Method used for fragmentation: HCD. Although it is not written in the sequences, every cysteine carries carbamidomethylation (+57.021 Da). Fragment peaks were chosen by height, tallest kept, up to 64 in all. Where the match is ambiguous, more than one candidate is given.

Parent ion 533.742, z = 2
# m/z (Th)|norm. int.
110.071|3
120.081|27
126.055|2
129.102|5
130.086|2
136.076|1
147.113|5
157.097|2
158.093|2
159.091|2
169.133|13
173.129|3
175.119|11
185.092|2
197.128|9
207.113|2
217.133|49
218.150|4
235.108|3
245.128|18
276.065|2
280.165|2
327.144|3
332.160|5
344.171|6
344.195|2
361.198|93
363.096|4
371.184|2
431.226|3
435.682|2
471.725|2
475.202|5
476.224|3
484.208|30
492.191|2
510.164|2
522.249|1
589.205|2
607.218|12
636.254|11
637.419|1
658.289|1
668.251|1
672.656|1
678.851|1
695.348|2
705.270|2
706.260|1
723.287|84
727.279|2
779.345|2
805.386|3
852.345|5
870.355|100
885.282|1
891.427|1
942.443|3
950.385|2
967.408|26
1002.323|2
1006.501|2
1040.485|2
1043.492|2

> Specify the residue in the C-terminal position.
R, that is, arginine.

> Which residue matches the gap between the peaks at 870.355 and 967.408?
A gap of 97.053 fits proline (P), residue mass 97.053.

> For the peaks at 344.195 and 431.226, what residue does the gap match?
Observed 87.031, residue mass 87.032, matched to serine (S).

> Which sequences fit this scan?
VPFSCDWR (confidence 99%)

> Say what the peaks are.
120.081 (Imm-F) | 158.093 (y1-NH3) | 159.091 (Imm-W) | 169.133 (a2) | 175.119 (y1) | 197.128 (b2) | 207.113 (int(FS-CO)) | 235.108 (int(FS)) | 276.065 (int(CD)) | 344.171 (y2-NH3) | 344.195 (b3) | 361.198 (y2) | 363.096 (int(SCD)) | 431.226 (b4) | 435.682 (y6++) | 475.202 (y7-H2O++) | 476.224 (y3) | 484.208 (y7++) | 492.191 (int(PFSC)) | 510.164 (int(FSCD)) | 607.218 (int(PFSCD)) | 636.254 (y4) | 705.270 (y5-H2O) | 706.260 (y5-NH3) | 723.287 (y5) | 852.345 (y6-H2O) | 870.355 (y6) | 950.385 (y7-NH3) | 967.408 (y7)
Looks chimeric with: FPSLLTHNENMVAK/3 at m/z 534.28, with 147.113 (y1) | 218.150 (y2) | 245.128 (b2) | 332.160 (b3) | 805.386 (y7) | 942.443 (y8) | 1043.492 (y9)